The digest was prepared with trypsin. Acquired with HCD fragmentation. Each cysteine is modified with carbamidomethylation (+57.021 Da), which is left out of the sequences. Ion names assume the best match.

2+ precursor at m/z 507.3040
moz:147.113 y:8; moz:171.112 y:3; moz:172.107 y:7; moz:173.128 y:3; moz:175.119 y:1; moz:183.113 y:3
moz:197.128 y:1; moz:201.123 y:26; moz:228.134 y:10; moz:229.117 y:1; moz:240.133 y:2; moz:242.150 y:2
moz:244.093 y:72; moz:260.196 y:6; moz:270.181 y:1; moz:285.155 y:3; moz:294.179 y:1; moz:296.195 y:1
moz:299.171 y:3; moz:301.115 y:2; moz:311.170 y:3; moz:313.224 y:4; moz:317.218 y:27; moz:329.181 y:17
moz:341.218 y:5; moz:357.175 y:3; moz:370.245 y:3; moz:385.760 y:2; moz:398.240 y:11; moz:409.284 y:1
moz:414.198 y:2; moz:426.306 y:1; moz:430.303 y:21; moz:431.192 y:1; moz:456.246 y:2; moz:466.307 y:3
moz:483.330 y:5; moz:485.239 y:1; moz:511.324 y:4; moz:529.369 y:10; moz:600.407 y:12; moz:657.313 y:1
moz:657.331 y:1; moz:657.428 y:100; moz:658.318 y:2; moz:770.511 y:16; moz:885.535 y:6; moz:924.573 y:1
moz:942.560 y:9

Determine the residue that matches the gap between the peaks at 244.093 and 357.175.
It works out to 113.082, which fits leucine or isoleucine (L/I) (residue mass 113.084).

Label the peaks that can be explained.
147.11 y1 +K, 260.20 y2 +L, 317.22 y3 +G, 430.30 y4 +I, 529.37 y5 +V, 600.41 y6 +A, 657.43 y7 +G, 770.51 y8 +I, 385.76 y8^2, 885.54 y9 +D, 942.56 y10 +G, 244.09 b3 +AGD, 357.18 b4 +I, 414.20 b5 +G, 485.24 b6 +A, 329.18 a4, 171.11 internal IG, 201.12 internal DI-28, 228.13 internal GAV, 229.12 internal DI, 242.15 internal IGA, 270.18 internal VIG, 341.22 internal IGAV

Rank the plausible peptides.
AGDIGAVIGLK
Assignment confidence: high, 99%

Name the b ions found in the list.
b3, b4, b5 and b6.

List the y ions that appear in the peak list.
y1, y2, y3, y4, y5, y6, y7, y8, y9 and y10.

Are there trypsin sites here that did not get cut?
It has none.